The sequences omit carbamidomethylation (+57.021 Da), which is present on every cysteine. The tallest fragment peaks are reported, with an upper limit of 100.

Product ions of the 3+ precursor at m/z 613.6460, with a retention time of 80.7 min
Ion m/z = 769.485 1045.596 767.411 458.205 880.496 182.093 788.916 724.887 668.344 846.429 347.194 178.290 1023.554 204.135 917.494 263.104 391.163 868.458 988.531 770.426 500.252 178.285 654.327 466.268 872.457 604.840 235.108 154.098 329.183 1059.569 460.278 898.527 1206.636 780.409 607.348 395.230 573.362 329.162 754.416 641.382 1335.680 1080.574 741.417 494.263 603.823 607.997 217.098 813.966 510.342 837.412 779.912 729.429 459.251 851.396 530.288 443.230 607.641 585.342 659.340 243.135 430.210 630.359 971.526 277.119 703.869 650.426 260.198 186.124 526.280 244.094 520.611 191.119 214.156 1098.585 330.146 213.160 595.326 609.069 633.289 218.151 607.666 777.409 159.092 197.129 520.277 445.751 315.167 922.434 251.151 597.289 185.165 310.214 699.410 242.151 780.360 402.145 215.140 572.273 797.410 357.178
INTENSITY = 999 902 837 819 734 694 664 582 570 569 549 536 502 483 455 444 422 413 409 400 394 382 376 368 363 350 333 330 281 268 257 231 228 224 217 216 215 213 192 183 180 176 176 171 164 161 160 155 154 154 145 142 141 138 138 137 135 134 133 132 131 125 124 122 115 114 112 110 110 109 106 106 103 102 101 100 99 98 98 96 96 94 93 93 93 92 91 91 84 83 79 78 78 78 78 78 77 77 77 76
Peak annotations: [(235.108, "a2"), (260.198, "y2"), (263.104, "b2"), (357.178, "internal DQI"), (391.163, "b3"), (459.251, "y7^2"), (510.342, "y4"), (526.280, "y13^3"), (530.288, "y9^2"), (603.823, "y10^2"), (607.641, "p-H2O^3"), (633.289, "b5"), (641.382, "y5"), (659.340, "y11-H2O^2"), (668.344, "y11^2"), (724.887, "y12^2"), (770.426, "y6"), (779.912, "y13-H2O^2"), (780.360, "b6"), (780.409, "y13-NH3^2"), (788.916, "y13^2"), (846.429, "y14^2"), (851.396, "b7"), (917.494, "y7"), (922.434, "b8"), (988.531, "y8"), (1059.569, "y9"), (1206.636, "y10"), (1335.680, "y11")]
Proposed peptides:
* FDQIEFAAFEMHILK | firm, 99%
Molecular formula: C87H127N19O23S
Calculated monoisotopic mass: 1837.9073 Da
Precursor error: +4.8 ppm
Bonds covered: 12 of 14
Measured neutral mass: 1837.916 Da
Order taken from the database: H12-I13, L14-K15

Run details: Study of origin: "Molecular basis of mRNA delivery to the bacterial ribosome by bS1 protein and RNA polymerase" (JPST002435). Sample from Escherichia coli. Proteins were digested with trypsin. Instrument: Orbitrap Fusion Lumos; fragmentation: HCD.